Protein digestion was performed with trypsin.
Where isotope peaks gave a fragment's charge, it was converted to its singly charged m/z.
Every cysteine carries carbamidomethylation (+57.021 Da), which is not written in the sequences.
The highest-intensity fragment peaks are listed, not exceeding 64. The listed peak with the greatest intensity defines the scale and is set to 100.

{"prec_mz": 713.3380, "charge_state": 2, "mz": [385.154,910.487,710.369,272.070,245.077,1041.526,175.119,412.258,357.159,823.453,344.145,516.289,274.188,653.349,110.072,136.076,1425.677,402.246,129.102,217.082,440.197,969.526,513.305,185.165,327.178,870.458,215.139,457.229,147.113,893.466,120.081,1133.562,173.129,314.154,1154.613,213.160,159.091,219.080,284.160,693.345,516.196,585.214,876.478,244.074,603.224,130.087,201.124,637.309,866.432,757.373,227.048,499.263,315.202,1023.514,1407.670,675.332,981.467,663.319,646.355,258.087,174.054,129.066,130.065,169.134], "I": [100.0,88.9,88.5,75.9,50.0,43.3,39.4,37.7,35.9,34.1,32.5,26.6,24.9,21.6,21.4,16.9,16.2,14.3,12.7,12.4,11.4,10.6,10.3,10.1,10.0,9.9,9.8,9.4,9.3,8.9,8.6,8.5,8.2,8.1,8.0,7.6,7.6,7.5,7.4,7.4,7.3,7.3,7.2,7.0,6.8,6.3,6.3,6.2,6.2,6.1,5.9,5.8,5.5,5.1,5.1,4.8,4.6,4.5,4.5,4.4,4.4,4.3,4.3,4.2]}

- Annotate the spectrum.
    110.072 H immonium
  129.066 internal GA
  173.129 internal SL-CO
  175.119 y1
  201.124 internal SL
  219.080 internal MS
  244.074 a2
  272.070 b2
  274.188 y2
  327.178 y6++
  357.159 a3
  385.154 b3
  402.246 y4
  499.263 y5-NH3
  516.196 b4
  516.289 y5
  585.214 b5-H2O
  603.224 b5
  653.349 y6
  693.345 y7-NH3
  710.369 y7
  823.453 y8
  893.466 y9-NH3
  910.487 y9
  1023.514 y10-H2O
  1041.526 y10
  1154.613 y11
  1425.677 precursor

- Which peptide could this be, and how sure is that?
  CQ(-nh3)LMSLGHNGAVR
How sure: 0.90
Next best: nothing close

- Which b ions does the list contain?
  b2, b3, b4 and b5.

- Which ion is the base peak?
  The peak at m/z 385.154 belongs to b3, i.e. the first 3 residues (CQL), charge 1+.